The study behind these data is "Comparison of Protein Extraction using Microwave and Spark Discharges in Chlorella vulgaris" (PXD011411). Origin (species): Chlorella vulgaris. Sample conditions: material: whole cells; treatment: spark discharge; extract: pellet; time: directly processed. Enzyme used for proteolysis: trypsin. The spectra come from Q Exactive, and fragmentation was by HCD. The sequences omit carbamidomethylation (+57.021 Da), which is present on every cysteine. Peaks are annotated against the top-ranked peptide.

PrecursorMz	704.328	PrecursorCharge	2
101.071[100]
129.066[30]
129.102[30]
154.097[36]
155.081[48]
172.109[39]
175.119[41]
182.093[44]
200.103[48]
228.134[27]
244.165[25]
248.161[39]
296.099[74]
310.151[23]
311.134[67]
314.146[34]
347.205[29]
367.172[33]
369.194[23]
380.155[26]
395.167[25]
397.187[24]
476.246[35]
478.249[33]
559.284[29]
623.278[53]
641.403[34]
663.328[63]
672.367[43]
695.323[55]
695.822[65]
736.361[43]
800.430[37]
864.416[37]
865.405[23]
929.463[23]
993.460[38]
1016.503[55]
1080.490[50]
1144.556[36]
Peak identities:
m/z 101.071: a1
m/z 172.109: a2
m/z 175.119: y1
m/z 182.093: b2-H2O
m/z 200.103: b2
m/z 310.151: b3-H2O
m/z 311.134: b3-NH3
m/z 347.205: y3
m/z 397.187: b4-H2O
m/z 476.246: y4
m/z 559.284: y5-CH4SO
m/z 623.278: y5
m/z 672.367: y6-CH4SO
m/z 695.323: parent-H2O^2+
m/z 695.822: parent-NH3^2+
m/z 736.361: y6
m/z 864.416: y7
m/z 929.463: y8-CH4SO
m/z 993.460: y8
m/z 1080.490: y9
m/z 1144.556: y10-CH4SO
Hits:
* QAQSEQLM(+15.99)ETAR (near certain)
Calculated mass: 1406.6460 Da
Bonds covered: 9 of 11
Protein match: Uncharacterized protein (D9Q98_004762, A0A9D4YXR7)
Protein's organism: Chlorella vulgaris